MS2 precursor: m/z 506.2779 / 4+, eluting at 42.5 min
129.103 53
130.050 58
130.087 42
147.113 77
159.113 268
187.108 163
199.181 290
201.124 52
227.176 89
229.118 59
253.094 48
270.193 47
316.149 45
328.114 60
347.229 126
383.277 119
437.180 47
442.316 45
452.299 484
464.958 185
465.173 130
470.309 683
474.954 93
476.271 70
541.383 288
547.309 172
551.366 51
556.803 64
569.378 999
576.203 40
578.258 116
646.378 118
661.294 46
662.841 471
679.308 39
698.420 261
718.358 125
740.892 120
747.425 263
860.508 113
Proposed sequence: RLLSVEPDDHLTVAESLK (99%)
Mods: none | Protein match: RCC1 and BTB domain-containing protein 2 (RCBTB2, O95199) | Neutral mass: 2021.082 Da
Ions assigned: 569.378: b(5) | 470.309: b(4) | 452.299: b(4)-18 | 662.841: y(12)^2 | 199.181: int LL-28 | 541.383: a(5) | 159.113: int SV-28 | 747.425: y(7) | 698.420: b(6) | 547.309: y(5) | 187.108: int SV | 465.173: int PDDH | 347.229: y(3) | 718.358: y(13)-18^2 | 383.277: b(3) | 646.378: y(6) | 578.258: int PDDHL | 860.508: y(8) | 227.176: int LL | 147.113: y(1) | 476.271: y(4) | 556.803: y(10)^2 | 328.114: int PDD | 229.118: int VE | 129.103: y(1)-18 | 201.124: int LS | 551.366: b(5)-18 | 253.094: int DH | 270.193: b(2) | 316.149: int SVE | 442.316: a(4) | 130.087: y(1)-17 | 679.308: int PDDHLT

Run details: The sample is from Homo sapiens. Fragment ions were generated by HCD.